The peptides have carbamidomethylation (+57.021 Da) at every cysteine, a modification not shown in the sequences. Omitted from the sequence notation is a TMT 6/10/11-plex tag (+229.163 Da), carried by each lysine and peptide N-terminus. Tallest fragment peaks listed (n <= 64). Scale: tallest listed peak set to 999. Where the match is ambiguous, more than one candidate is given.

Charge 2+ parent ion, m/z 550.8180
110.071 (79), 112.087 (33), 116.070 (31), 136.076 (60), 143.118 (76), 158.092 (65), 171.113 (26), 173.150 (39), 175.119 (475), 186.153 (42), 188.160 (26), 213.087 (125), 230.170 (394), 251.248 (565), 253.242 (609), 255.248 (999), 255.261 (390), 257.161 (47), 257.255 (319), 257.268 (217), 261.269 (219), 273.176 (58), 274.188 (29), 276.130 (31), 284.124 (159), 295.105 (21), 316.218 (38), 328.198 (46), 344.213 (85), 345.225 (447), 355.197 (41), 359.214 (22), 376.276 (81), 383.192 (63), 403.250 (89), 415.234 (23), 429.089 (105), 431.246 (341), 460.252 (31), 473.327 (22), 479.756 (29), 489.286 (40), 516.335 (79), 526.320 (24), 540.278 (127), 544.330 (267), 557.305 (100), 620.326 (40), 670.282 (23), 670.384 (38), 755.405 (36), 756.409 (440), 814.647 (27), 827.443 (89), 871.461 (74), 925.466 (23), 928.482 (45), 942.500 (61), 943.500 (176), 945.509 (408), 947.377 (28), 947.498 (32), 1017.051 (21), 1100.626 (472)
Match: NSLPDAVR
Estimated probability: 0.99
Close rivals: -
Elemental formula: C44[13C]4H82N13[15N]O15; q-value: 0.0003; Organism: Cyprinodon variegatus; Order not shown by the fragments: none
Identified fragments: y1 at 175.119, y2 at 274.188, y3 at 345.225, y4 at 460.252, y5 at 557.305, y6 at 670.384, b1 at 344.213, b2 at 431.246, b3 at 544.330, b5 at 756.409, b6 at 827.443, y1-NH3 at 158.092, y2-NH3 at 257.161, y3-NH3 at 328.198, y5-NH3 at 540.278, b3-H2O at 526.320, a1 at 316.218, a2 at 403.250, a3 at 516.335, parent at 1100.626, int PDA at 284.124, int PDAV at 383.192, imm(R-NH3) at 112.087, intact tag at 230.170

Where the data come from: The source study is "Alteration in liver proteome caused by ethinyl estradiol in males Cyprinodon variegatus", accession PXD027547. Sample species: Cyprinodon variegatus. Proteins were proteolysed with trypsin. The experiment used LTQ Orbitrap Elite as its mass spectrometer.